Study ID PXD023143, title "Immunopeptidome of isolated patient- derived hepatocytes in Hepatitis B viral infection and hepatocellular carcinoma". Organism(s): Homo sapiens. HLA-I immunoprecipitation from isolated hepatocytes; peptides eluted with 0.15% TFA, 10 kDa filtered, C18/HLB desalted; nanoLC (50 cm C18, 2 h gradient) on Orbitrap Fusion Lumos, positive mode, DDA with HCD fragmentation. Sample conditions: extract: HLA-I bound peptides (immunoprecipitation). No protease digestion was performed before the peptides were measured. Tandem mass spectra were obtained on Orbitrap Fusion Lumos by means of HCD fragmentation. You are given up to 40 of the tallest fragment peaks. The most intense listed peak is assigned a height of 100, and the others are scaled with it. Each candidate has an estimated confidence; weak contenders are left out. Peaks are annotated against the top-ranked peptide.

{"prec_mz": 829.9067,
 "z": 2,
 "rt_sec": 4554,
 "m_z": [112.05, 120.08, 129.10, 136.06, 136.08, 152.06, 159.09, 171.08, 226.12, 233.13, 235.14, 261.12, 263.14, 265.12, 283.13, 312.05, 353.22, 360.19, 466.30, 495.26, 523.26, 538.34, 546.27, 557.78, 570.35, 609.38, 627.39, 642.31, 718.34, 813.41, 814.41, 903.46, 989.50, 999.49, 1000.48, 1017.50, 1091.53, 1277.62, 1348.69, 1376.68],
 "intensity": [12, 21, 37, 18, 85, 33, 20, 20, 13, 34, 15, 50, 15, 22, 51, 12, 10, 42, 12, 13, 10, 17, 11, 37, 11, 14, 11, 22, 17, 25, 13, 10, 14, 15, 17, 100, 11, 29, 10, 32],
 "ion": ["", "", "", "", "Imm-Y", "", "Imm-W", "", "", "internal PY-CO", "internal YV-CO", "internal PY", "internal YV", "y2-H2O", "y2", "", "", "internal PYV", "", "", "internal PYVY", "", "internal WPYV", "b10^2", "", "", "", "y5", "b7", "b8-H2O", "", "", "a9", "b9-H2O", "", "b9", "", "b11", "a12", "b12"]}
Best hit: SGTETNKIWPYVYT, 0.90
Formula: C77H111N17O24
Theoretical neutral mass: 1657.7988 Da
Precursor error: +0.0 ppm
Intensity explained: 68%
Bonds covered: 5 of 13
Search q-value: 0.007
From protein: Adenylate kinase 4, mitochondrial (AK4, P27144)
Position in protein: 195-208
Residues whose order the peaks leave open: S1-K7, I8-W9, Y13-T14